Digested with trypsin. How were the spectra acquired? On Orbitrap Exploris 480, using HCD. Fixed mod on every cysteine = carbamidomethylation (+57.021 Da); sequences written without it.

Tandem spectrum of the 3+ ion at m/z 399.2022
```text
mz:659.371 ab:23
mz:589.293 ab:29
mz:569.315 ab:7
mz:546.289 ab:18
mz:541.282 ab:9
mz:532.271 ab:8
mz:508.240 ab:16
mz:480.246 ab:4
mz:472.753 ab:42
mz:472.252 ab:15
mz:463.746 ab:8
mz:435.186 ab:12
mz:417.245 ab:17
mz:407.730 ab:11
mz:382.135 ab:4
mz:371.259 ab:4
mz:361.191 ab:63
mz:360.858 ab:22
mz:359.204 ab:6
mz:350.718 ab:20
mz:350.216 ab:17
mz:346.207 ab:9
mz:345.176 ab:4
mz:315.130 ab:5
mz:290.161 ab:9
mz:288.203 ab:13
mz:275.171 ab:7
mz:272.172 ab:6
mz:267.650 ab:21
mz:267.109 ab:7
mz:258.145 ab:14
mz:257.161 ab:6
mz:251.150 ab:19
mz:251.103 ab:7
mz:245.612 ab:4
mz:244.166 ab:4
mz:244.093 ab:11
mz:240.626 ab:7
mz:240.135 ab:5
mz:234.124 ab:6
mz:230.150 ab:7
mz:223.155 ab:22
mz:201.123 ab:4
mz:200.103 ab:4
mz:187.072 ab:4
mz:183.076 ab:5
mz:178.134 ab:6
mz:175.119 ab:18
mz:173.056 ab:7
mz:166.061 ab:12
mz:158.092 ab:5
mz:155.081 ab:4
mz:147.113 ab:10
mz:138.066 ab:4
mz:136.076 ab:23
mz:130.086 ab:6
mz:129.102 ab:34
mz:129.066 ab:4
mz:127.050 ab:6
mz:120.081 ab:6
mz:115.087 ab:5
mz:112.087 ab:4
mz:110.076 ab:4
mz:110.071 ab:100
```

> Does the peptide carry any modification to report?
No, there is none to report.

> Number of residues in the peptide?
11 residues.

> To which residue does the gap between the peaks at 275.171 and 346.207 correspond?
They sit 71.036 apart, and that matches alanine (A) (residue mass 71.037).

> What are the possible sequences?
TKDYVGDAAQK
Reliability: confident

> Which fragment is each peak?
* 147.113 = y_1
* 275.171 = y_2
* 346.207 = y_3
* 417.245 = y_4
* 532.271 = y_5
* 589.293 = y_6
* 230.150 = b_2
* 345.176 = b_3
* 508.240 = b_4
* 129.102 = y_1-H2O
* 130.086 = y_1-NH3
* 257.161 = y_2-H2O
* 258.145 = y_2-NH3
* 480.246 = a_4
* 136.076 = Imm-Y